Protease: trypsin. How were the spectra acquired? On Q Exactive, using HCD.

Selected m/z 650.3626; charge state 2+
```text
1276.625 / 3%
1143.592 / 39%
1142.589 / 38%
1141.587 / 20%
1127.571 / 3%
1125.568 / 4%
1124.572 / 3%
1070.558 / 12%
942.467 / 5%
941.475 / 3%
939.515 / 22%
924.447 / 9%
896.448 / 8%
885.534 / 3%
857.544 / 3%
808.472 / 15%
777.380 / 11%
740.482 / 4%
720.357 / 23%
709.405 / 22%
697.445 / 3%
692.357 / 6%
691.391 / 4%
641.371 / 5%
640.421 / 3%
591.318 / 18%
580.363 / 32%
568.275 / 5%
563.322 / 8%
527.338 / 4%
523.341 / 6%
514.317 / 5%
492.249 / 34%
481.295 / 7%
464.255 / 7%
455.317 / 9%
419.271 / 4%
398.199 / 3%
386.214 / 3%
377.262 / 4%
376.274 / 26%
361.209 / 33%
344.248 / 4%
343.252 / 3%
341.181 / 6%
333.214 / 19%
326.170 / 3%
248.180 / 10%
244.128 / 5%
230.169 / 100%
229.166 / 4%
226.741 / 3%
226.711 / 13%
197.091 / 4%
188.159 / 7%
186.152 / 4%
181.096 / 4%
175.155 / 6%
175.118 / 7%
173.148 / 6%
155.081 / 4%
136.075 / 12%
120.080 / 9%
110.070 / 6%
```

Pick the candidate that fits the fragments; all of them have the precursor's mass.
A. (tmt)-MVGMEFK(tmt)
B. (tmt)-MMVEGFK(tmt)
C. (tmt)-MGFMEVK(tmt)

Candidate B, (tmt)-MMVEGFK(tmt). Totals of matched b and y ions: 6 for A, 12 for B and 4 for C.

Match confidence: 0.99
Annotated peaks: 376.274: y1, 523.341: y2, 580.363: y3, 709.405: y4, 808.472: y5, 939.515: y6, 361.209: b1, 492.249: b2, 591.318: b3, 720.357: b4, 777.380: b5, 924.447: b6, 691.391: y4-H2O, 333.214: a1, 464.255: a2, 563.322: a3, 692.357: a4, 896.448: a6, 120.080: imm F, 230.169: whole tag